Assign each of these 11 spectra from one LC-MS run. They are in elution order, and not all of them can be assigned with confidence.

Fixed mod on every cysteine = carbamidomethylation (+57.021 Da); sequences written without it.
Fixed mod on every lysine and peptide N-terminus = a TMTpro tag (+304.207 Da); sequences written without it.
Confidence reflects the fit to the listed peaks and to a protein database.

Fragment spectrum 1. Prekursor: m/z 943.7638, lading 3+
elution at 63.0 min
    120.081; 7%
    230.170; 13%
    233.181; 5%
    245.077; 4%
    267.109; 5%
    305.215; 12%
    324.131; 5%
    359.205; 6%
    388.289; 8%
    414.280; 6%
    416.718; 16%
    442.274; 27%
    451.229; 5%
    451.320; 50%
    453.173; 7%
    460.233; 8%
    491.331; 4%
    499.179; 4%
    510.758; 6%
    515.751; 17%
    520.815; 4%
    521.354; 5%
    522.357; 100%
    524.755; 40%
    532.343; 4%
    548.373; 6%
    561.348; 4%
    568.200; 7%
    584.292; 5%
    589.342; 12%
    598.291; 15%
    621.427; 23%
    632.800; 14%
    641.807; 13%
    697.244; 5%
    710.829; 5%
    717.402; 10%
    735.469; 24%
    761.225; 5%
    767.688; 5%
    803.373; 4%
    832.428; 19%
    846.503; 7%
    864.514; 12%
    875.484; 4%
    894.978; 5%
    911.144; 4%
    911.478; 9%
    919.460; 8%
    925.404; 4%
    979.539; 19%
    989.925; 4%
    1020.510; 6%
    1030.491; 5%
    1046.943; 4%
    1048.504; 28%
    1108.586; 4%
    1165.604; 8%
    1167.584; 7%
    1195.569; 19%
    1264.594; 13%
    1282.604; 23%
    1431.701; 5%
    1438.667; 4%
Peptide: HFQDSEFSSS[+79.9663]QGEDENVAK
Confidence: 70%
Lower-ranked matches: HFQDSEFSS[+79.9663]SQGEDENVAK [25%]
Neutral mass: 2828.270 Da
Peak identities (first sequence): 120.08 is imm. F | 245.08 is int ED | 305.22 is whole tag | 359.21 is b3++ | 414.28 is a1 | 416.72 is b4++ | 442.27 is b1 | 451.23 is b5-H2O++ | 451.32 is y1 | 460.23 is b5++ | 515.75 is b6-H2O++ | 522.36 is y2 | 524.76 is b6++ | 561.35 is a2 | 589.34 is b2 | 598.29 is b7++ | 621.43 is y3 | 632.80 is b8-H2O++ | 641.81 is b8++ | 717.40 is b3 | 735.47 is y4 | 832.43 is b4 | 846.50 is y5-H2O | 864.51 is y5 | 919.46 is b5 | 979.54 is y6 | 1020.51 is a6 | 1030.49 is b6-H2O | 1048.50 is b6 | 1108.59 is y7 | 1165.60 is y8 | 1167.58 is a7 | 1195.57 is b7 | 1264.59 is b8-H2O | 1282.60 is b8 | 1438.67 is b10-H3PO4

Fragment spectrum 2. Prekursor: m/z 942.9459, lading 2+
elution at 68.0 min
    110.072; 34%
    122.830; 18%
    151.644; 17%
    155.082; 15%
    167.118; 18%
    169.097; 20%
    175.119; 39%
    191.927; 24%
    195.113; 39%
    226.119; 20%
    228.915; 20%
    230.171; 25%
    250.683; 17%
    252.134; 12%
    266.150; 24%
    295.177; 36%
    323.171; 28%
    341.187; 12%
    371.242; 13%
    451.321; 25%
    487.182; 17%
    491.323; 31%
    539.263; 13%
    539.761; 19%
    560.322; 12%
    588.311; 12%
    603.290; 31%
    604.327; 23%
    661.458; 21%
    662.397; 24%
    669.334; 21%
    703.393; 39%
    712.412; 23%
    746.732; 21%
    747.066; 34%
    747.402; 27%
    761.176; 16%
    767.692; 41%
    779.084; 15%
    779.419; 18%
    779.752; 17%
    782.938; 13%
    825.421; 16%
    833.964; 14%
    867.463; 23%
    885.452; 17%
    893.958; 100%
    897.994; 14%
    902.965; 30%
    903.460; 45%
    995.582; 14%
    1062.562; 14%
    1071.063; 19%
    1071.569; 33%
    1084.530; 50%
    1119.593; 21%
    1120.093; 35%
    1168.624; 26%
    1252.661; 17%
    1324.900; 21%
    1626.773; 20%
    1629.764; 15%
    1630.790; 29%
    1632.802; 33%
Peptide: TES[+79.9663]VPCDINNPVR
Confidence: 85%
Lower-ranked matches: T[+79.9663]ESVPCDINNPVR [5%]
Backbone bonds with an ion: 4 of 12
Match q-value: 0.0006
Neutral mass: 1883.877 Da
Stretches of unproven order: T1-V4, P5-D7, I8-N10, P11-V12
Peak identities (first sequence): 175.12 is y1 | 371.24 is y3 | 604.33 is b3-H3PO4 | 703.39 is b4-H3PO4 | 712.41 is y6 | 893.96 is precursor-H3PO4++ | 1084.53 is y9

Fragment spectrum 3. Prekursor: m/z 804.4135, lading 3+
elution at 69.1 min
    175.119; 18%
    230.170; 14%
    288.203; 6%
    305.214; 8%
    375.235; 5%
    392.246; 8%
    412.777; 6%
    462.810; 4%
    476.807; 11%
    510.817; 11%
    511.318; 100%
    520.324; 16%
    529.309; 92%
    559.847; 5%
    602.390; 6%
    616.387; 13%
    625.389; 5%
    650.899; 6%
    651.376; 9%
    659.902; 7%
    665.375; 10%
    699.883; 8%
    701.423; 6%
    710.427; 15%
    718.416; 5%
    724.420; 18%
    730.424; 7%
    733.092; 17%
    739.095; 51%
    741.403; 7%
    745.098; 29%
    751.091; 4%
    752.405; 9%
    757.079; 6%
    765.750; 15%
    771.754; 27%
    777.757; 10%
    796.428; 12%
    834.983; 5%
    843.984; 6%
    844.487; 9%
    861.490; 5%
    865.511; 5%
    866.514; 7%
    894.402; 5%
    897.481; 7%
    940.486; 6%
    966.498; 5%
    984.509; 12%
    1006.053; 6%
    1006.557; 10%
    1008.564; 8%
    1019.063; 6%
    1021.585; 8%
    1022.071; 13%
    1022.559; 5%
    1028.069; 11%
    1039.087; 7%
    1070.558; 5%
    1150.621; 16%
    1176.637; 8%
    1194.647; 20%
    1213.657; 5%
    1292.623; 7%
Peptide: SKQS[+79.9663]PISTPTS[+79.9663]PGSLR
Confidence: 95%
Lower-ranked matches: SKQS[+79.9663]PISTPT[+79.9663]SPGSLR [5%]
Backbone bonds with an ion: 10 of 15
Neutral mass: 2410.219 Da
Stretches of unproven order: P5-I6, S7-T8, P9-S11, P12-G13
Peak identities (first sequence): 175.12 is y1 | 288.20 is y2 | 305.21 is whole tag | 375.24 is y3 | 392.25 is b1 | 412.78 is b2++ | 476.81 is b3++ | 511.32 is b4-H3PO4++ | 529.31 is y5 | 559.85 is b5-H3PO4++ | 616.39 is b6-H3PO4++ | 659.90 is b7-H3PO4++ | 665.38 is b6++ | 699.88 is b7-H2O++ | 710.43 is b8-H3PO4++ | 771.75 is precursor-H3PO4+++ | 796.43 is y8-H3PO4 | 894.40 is y8 | 897.48 is y9-H3PO4 | 984.51 is y10-H3PO4 | 1194.65 is y12-H3PO4 | 1292.62 is y12

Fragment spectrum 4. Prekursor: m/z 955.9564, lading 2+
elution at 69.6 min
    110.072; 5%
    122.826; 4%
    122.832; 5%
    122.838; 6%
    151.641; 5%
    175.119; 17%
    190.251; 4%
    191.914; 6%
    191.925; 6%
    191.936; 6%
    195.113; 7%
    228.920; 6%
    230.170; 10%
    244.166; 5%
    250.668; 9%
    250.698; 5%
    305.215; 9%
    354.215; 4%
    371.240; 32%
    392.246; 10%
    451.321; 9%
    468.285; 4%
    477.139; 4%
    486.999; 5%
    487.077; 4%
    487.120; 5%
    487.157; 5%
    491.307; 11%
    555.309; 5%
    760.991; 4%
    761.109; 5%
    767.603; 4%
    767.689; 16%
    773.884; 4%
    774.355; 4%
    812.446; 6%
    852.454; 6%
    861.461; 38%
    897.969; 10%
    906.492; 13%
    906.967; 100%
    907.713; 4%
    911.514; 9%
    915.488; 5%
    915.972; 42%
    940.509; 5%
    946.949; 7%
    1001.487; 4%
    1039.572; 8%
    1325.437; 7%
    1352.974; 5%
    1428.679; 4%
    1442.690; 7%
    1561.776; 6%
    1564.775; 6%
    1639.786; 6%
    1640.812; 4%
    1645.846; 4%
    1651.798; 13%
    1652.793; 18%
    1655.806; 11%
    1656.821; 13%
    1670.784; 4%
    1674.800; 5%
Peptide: SYGSLVQSSCS[+79.9663]PVR
Confidence: 75%
Lower-ranked matches: SYGSLVQS[+79.9663]SCSPVR [15%]; SYGSLVQSS[+79.9663]CSPVR [10%]
Neutral mass: 1909.898 Da
Peak identities (first sequence): 175.12 is y1 | 305.22 is whole tag | 354.22 is y3-NH3 | 371.24 is y3 | 392.25 is b1 | 555.31 is b2 | 774.36 is y7-H3PO4 | 812.45 is b5 | 906.97 is precursor-H3PO4++ | 911.51 is b6 | 946.95 is precursor-H2O++ | 1001.49 is y9-H3PO4 | 1039.57 is b7 | 1442.69 is b11-H3PO4

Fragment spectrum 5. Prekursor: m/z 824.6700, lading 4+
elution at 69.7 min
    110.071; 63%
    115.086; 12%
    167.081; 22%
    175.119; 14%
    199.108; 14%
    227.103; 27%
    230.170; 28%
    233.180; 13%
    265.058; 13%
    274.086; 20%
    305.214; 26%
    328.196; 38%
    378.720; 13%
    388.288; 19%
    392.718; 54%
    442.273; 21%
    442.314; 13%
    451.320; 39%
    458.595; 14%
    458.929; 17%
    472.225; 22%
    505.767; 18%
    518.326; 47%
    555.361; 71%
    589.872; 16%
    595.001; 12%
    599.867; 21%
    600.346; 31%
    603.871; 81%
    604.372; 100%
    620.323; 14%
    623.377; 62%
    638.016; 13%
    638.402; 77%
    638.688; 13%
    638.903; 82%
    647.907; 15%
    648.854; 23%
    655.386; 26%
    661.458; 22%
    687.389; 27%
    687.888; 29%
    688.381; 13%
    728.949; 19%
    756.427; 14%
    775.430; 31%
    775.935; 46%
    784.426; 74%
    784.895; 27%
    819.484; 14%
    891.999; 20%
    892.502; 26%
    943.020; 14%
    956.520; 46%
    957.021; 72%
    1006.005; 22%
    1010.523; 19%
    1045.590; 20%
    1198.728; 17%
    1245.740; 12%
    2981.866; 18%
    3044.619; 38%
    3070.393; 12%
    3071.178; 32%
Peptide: VNHEPEPASGAS[+79.9663]PGATIPKS[+79.9663]PSQLR
Confidence: 65%
Lower-ranked matches: VNHEPEPAS[+79.9663]GASPGATIPKS[+79.9663]PSQLR [20%]
Neutral mass: 3294.651 Da
Peak identities (first sequence): 110.07 is imm. H | 175.12 is y1 | 305.21 is whole tag | 328.20 is b3++ | 392.72 is b4++ | 505.77 is b6++ | 518.33 is b2 | 599.87 is y8-H3PO4++ | 600.35 is y5 | 648.85 is y8++ | 655.39 is b3 | 784.43 is b4 | 819.48 is y13-H3PO4++ | 1010.52 is b6 | 1198.73 is y8-H3PO4

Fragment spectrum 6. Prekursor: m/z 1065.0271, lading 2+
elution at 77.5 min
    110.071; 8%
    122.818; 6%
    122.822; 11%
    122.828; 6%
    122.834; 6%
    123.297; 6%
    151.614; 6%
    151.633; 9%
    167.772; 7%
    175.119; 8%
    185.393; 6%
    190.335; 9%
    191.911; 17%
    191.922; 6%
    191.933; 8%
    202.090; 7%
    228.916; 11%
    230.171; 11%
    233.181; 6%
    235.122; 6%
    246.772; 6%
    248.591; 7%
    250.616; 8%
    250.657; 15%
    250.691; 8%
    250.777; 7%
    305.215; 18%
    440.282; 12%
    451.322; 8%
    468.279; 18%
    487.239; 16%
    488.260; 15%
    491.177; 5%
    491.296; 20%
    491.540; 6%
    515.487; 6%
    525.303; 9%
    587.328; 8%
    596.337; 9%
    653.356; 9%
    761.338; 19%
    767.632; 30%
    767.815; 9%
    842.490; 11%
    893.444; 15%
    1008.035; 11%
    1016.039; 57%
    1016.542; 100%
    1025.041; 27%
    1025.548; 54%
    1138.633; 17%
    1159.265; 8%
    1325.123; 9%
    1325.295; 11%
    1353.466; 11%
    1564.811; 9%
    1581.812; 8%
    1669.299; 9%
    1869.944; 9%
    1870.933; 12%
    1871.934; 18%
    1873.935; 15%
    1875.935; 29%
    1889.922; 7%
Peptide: YGAGGGGS[+79.9663]GPAAGVVVGAAGGR
Confidence: 90%
Backbone bonds with an ion: 9 of 21
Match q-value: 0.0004
Neutral mass: 2128.040 Da
Stretches of unproven order: G5-S8, G9-A12, G13-V15, G17-G21
Peak identities: 175.12 is y1 | 305.22 is whole tag | 440.28 is a1 | 468.28 is b1 | 488.26 is y6 | 525.30 is b2 | 587.33 is y7 | 596.34 is b3 | 653.36 is b4 | 842.49 is y10 | 893.44 is b8-H3PO4 | 1016.04 is precursor-H3PO4++ | 1016.54 is precursor-H3PO4++ iso1 | 1138.63 is y14

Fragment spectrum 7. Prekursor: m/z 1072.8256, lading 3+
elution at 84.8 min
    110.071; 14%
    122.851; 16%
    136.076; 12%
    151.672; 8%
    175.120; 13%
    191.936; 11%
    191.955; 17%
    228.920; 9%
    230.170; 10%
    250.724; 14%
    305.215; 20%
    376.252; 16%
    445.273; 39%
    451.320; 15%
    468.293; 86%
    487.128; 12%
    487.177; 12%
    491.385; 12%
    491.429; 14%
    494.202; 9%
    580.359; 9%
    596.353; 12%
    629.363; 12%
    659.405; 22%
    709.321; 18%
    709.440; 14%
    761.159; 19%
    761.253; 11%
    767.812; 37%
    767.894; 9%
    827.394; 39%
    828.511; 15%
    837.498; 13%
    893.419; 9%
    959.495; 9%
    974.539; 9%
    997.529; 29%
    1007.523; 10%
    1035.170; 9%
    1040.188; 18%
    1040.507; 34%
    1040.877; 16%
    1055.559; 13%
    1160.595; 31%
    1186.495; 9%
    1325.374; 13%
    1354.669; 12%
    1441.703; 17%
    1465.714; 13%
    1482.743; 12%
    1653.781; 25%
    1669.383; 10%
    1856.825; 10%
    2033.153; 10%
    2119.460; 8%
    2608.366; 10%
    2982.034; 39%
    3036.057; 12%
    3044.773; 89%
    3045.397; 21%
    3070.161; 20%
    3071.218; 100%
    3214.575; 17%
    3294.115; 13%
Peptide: AS[+79.9663]PSPSLSSYSDPDSGHYCQLQPPVR
Confidence: 98%
Backbone bonds with an ion: 11 of 25
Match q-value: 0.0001
Neutral mass: 3215.455 Da
Stretches of unproven order: S2-D12, P13-D14, G16-H17, P23-V25
Peak identities: 110.07 is imm. H | 136.08 is imm. Y | 175.12 is y1 | 305.22 is whole tag | 376.25 is b1 | 445.27 is b2-H3PO4 | 468.29 is y4 | 494.20 is int PDSGH | 596.35 is y5 | 629.36 is b4-H3PO4 | 709.32 is b4-H2O | 709.44 is y6 | 827.39 is y14++ | 837.50 is y7 | 893.42 is b6-H2O | 997.53 is y8 | 1160.60 is y9 | 1354.67 is y11 | 1441.70 is y12 | 1465.71 is b12-H3PO4 | 1653.78 is y14

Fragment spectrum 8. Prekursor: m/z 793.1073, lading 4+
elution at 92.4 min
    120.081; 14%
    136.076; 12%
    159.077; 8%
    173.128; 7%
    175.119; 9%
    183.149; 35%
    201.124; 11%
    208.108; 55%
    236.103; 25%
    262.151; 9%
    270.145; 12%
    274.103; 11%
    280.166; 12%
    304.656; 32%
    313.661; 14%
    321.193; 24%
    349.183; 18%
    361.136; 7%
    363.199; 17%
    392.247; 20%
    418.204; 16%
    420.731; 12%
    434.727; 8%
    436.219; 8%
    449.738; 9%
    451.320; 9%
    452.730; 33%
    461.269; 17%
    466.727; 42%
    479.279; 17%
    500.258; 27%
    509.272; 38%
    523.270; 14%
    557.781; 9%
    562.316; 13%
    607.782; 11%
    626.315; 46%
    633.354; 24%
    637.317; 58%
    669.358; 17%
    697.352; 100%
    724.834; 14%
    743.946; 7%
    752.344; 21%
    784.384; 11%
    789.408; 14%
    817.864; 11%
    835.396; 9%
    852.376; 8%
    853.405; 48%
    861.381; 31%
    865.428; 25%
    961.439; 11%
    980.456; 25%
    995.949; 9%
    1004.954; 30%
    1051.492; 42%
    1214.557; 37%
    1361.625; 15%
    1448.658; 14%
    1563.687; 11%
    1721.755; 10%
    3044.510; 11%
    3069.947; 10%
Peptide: SSM[+15.9949]ASS[+79.9663]PISSISADSFYADIDHHTSR
Confidence: 95%
Backbone bonds with an ion: 22 of 25
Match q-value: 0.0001
Neutral mass: 3168.400 Da
Stretches of unproven order: S6-I8, S10-I11
Peak identities: 120.08 is imm. F | 136.08 is imm. Y | 159.08 is int AS | 173.13 is int IS-CO | 175.12 is y1 | 201.12 is int IS | 262.15 is y2 | 274.10 is int SAD | 361.14 is int SADS | 363.20 is y3 | 392.25 is b1 | 461.27 is b2-H2O | 479.28 is b2 | 500.26 is y4 | 562.32 is b3-CH4SO | 607.78 is y10++ | 626.32 is b3 | 633.35 is b4-CH4SO | 637.32 is y5 | 669.36 is a4 | 697.35 is b4 | 724.83 is y12++ | 752.34 is y6 | 784.38 is b5 | 817.86 is y14++ | 852.38 is y15-H2O++ | 853.41 is b6-H3PO4 | 861.38 is y15++ | 865.43 is y7 | 961.44 is y17++ | 980.46 is y8 | 995.95 is y18-H2O++ | 1004.95 is y18++ | 1051.49 is y9 | 1214.56 is y10 | 1361.63 is y11 | 1448.66 is b11 | 1563.69 is y13 | 1721.76 is b14

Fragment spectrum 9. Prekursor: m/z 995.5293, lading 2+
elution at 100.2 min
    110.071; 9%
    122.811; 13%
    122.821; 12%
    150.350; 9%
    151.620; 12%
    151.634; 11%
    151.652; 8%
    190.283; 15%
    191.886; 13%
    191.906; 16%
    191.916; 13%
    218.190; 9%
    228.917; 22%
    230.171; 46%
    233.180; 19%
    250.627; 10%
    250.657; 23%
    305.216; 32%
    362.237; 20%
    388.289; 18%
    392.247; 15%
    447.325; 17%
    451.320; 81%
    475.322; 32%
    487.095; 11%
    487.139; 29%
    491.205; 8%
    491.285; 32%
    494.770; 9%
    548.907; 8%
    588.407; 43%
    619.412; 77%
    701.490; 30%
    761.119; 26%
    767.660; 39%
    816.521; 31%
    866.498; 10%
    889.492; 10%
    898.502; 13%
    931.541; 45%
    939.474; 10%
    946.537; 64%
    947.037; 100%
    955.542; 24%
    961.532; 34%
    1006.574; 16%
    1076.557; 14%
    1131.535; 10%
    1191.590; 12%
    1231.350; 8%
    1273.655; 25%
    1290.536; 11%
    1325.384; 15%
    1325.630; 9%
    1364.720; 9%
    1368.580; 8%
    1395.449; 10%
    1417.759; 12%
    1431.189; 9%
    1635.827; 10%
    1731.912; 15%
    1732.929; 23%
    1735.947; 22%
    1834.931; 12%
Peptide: GILLDDGSES[+79.9663]PAK
Confidence: 90%
Lower-ranked matches: GILLDDGS[+79.9663]ESPAK [10%]
Backbone bonds with an ion: 8 of 12
Neutral mass: 1989.044 Da
Stretches of unproven order: G7-S10, P11-A12
Peak identities (first sequence): 305.22 is whole tag | 362.24 is b1 | 447.33 is a2 | 451.32 is y1 | 475.32 is b2 | 588.41 is b3 | 619.41 is y3 | 701.49 is b4 | 816.52 is b5 | 931.54 is b6 | 946.54 is precursor-H3PO4++ | 947.04 is precursor-H3PO4++ iso1 | 961.53 is y7-H3PO4 | 1076.56 is y8-H3PO4 | 1191.59 is y9-H3PO4 | 1273.66 is b10-H3PO4 | 1417.76 is y11-H3PO4

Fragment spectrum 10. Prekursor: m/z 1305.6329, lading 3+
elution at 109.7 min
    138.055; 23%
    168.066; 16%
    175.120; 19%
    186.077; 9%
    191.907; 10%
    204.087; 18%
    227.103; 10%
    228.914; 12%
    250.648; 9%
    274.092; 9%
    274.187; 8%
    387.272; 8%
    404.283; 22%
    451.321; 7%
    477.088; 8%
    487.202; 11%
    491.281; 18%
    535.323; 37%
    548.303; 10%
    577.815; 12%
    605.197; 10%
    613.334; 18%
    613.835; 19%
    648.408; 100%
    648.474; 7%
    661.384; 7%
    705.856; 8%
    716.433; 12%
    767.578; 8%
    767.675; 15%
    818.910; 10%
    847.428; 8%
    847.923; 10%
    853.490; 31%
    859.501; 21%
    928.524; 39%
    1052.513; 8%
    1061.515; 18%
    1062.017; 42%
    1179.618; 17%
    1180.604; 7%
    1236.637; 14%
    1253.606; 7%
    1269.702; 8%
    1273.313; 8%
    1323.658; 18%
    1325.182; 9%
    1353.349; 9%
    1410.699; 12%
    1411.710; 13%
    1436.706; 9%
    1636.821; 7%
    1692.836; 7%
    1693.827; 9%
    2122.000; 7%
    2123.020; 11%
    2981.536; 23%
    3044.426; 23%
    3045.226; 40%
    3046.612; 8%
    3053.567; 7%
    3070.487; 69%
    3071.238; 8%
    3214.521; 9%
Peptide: VMLPNS[+79.9663]PEALGQATPGTSSGPGASSGPGGDHSELIVR
Confidence: 90%
Backbone bonds with an ion: 15 of 36
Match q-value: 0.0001
Neutral mass: 3913.877 Da
Stretches of unproven order: P4-N5, S6-L10, G11-A13, P15-A23, P27-D30, S32-L34
Peak identities: 175.12 is y1 | 227.10 is int PE | 274.19 is y2 | 387.27 is y3 | 404.28 is b1 | 535.32 is b2 | 605.20 is int PNS[+79.9663]PE | 648.41 is b3 | 705.86 is y14++ | 716.43 is y6 | 853.49 is y7 | 859.50 is b5 | 928.52 is b6-H3PO4 | 1052.51 is y23-H2O++ | 1061.52 is y23++ | 1062.02 is y23++ iso1 | 1179.62 is y11 | 1236.64 is y12 | 1410.70 is y14 | 1411.71 is y14 iso1 | 1436.71 is b10 | 1692.84 is b13 | 1693.83 is b13 iso1 | 2122.00 is y23 | 2123.02 is y23 iso1 | 3044.43 is b30-H2O

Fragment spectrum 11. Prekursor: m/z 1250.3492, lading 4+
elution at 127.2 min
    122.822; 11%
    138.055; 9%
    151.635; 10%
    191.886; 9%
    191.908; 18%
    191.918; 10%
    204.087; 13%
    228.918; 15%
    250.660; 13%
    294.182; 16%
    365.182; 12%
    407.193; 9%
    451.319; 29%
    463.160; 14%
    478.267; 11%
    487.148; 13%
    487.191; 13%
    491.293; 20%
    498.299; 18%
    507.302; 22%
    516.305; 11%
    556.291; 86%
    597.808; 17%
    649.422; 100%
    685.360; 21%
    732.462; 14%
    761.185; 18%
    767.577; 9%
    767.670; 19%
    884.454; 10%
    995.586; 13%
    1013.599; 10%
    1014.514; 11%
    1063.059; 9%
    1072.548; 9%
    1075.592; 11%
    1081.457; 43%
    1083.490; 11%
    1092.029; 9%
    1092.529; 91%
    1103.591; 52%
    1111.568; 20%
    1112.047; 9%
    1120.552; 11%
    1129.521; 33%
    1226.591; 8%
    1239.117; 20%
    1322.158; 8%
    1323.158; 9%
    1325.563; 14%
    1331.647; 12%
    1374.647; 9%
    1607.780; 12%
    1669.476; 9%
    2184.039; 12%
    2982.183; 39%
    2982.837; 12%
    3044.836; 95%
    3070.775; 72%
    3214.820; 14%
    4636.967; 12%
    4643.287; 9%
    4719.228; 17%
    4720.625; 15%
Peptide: EGGHPALHPPPELCSQGDPPVPS[+79.9663]PPPDLESYFTPPST[+79.9663]PTK
Confidence: 40%
Lower-ranked matches: EGGHPALHPPPELCSQGDPPVPSPPPDLESYFT[+79.9663]PPST[+79.9663]PTK [35%]; EGGHPALHPPPELCSQGDPPVPSPPPDLES[+79.9663]YFTPPST[+79.9663]PTK [5%]
Neutral mass: 4997.368 Da
Peak identities (first sequence): 294.18 is int PPV | 407.19 is int PPPD | 451.32 is y1 | 463.16 is int PPST[+79.9663] | 507.30 is y7-H3PO4++ | 556.29 is y7++ | 597.81 is y8-H2O++ | 649.42 is y3 | 685.36 is b4 | 732.46 is y4-H3PO4 | 1013.60 is y7-H3PO4 | 1014.51 is y6 | 1075.59 is a8 | 1092.53 is b18++ | 1103.59 is b8 | 1111.57 is y7 | 1120.55 is y17-H2O++ | 1239.12 is b21++ | 1322.16 is b23-H3PO4++ | 2184.04 is b18

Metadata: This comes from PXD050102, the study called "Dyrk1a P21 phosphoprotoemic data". This one is from Mus musculus. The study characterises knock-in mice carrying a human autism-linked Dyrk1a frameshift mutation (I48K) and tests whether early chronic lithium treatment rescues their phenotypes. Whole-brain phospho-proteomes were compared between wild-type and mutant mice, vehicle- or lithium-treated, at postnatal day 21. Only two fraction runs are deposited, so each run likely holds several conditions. Recorded for this sample: material: whole brain; time: postnatal day 21; extract: phosphopeptide immunoaffinity enrichment. Digest: trypsin. Fragmentation by HCD; spectra measured on Orbitrap Fusion.